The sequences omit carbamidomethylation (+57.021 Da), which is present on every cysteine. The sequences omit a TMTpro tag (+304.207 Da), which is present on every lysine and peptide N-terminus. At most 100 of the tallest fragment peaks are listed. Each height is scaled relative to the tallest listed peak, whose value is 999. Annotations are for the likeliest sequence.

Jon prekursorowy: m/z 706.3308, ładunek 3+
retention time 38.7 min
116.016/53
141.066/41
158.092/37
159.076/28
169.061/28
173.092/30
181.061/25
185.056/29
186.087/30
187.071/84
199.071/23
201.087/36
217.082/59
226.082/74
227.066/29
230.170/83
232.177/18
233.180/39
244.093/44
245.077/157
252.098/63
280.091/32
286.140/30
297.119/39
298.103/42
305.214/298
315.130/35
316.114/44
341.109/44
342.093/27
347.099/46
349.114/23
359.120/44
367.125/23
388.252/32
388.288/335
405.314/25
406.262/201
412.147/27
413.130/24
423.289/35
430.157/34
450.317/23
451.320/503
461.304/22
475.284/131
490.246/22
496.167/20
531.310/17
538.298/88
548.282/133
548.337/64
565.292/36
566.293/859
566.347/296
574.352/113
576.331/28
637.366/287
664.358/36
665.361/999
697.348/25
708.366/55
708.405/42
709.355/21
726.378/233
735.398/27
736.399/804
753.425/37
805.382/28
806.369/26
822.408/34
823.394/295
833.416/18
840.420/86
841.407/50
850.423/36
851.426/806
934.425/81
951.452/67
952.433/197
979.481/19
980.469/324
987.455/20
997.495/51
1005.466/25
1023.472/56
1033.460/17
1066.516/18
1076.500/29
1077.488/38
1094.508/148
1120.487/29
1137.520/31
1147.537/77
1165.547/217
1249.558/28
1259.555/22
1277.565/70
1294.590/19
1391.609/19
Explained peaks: 451.320 (y1) | 566.347 (y2) | 726.378 (y3) | 823.394 (y4) | 952.433 (y5) | 1023.472 (y6) | 1137.520 (y7) | 406.262 (b1) | 566.293 (b2) | 665.361 (b3) | 736.399 (b4) | 851.426 (b5) | 980.469 (b6) | 1094.508 (b7) | 1165.547 (b8) | 1294.590 (b9) | 1391.609 (b10) | 548.337 (y2-18) | 708.366 (y3-18) | 709.355 (y3-17) | 805.382 (y4-18) | 806.369 (y4-17) | 934.425 (y5-18) | 1005.466 (y6-18) | 1120.487 (y7-17) | 548.282 (b2-18) | 833.416 (b5-18) | 1076.500 (b7-18) | 1077.488 (b7-17) | 1147.537 (b8-18) | 1277.565 (b9-17) | 538.298 (a2) | 637.366 (a3) | 708.405 (a4) | 1066.516 (a7) | 158.092 (int NA-28) | 159.076 (int AD-28) | 173.092 (int AE-28) | 186.087 (int NA) | 187.071 (int AD) | 199.071 (int EN(-nh3)-28) | 201.087 (int AE) | 217.082 (int DE-28) | 226.082 (int EN-18) | 227.066 (int EN(-nh3)) | 244.093 (int EN) | 245.077 (int DE) | 280.091 (int AEN(-nh3)-18) | 286.140 (int VAD) | 297.119 (int ENA-18) | 298.103 (int AEN(-nh3)) | 315.130 (int ENA) | 316.114 (int ADE) | 341.109 (int DEN-18) | 359.120 (int DEN) | 412.147 (int NAEN(-nh3)) | 430.157 (int ADEN) | 305.214 (whole tag)
Candidates:
#1 TCVADENAEN(-nh3)CDK, 70%
Observed mass: 2115.971 Da

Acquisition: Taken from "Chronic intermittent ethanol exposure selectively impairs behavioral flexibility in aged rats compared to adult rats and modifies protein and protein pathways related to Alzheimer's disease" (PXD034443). The sample is from Rattus norvegicus. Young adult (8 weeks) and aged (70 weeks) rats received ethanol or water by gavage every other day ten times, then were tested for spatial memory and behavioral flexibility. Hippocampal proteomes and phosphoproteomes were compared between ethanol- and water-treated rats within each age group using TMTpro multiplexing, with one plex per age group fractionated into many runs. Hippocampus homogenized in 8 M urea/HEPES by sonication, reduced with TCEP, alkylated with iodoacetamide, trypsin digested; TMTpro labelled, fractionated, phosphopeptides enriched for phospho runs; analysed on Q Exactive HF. Cleavage enzyme: trypsin. Instrument: Q Exactive HF.